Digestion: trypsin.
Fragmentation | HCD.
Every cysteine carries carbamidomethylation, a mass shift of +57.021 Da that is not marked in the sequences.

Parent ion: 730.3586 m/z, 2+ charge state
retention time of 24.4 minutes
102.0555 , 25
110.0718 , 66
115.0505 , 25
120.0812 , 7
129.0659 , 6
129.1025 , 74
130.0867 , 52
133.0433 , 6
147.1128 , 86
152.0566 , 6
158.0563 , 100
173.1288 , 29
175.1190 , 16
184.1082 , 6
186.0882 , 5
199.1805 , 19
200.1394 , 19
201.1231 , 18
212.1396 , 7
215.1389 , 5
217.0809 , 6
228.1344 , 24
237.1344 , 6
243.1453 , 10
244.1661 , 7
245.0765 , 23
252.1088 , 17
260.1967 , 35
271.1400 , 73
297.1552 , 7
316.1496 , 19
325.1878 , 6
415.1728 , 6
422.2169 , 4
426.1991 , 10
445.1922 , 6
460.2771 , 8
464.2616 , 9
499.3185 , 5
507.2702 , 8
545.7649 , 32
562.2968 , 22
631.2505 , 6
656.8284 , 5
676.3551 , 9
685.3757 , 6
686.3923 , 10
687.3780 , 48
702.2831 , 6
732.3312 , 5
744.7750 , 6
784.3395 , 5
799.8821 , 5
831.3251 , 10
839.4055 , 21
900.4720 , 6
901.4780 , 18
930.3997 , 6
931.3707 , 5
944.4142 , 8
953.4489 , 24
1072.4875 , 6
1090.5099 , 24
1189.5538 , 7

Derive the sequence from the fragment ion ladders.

Neutral mass 1458.703 Da (precursor m/z 730.3586, 2+).

y series | from C-terminus | start H2O + H+ (19.018):
y1 147.1128: +128.0950 = K
y2 260.1967: +113.0839 = L/I
y4 460.2771: +200.0804 = a gap that fits A + E (order open)
y6 676.3551: +216.0780 = a gap that fits D + T, or E + S (order open)
y7 839.4055: +163.0504 = Y
y8 953.4489: +114.0434 = N
y9 1090.5099: +137.0610 = H
Between the last y ion and the whole peptide (MH+): 369.20 = an open gap

Reading the b ions from the N-terminus, with a proton (1.007) as the start:
b1 158.0563: +157.0490 = N with the terminal +43.01
b2 271.1400: +113.0837 = L/I
b4 507.2702: +236.1302 = a gap that fits H + V (order open)

The complement of y 1090.5099 lies 99.07 from b 271.1400: V

What the steps support is (+43.01)-NLVHNY{216.0780}{200.0804}LK; they leave the rest open. Mass does not tell L from I, so L stands for either.

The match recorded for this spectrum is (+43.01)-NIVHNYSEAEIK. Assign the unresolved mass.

Gap 216.0780 -> SE (216.075)
Gap 200.0804 -> AE (200.080)
The whole peptide comes to 1458.710 Da, against 1458.703 measured.

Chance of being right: 90%
Peak annotations:
- 102.0555: E immonium
- 110.0718: H immonium
- 129.1025: y1-H2O
- 130.0867: y1-NH3
- 147.1128: y1
- 158.0563: b1
- 217.0809: int(SE)
- 237.1344: int(VH)
- 243.1453: a2
- 252.1088: int(HN)
- 260.1967: y2
- 271.1400: b2
- 415.1728: int(HNY)
- 460.2771: y4
- 464.2616: int(IVHN)
- 507.2702: b4
- 545.7649: y9(2+)
- 676.3551: y6
- 839.4055: y7
- 953.4489: y8
- 1072.4875: y9-H2O
- 1090.5099: y9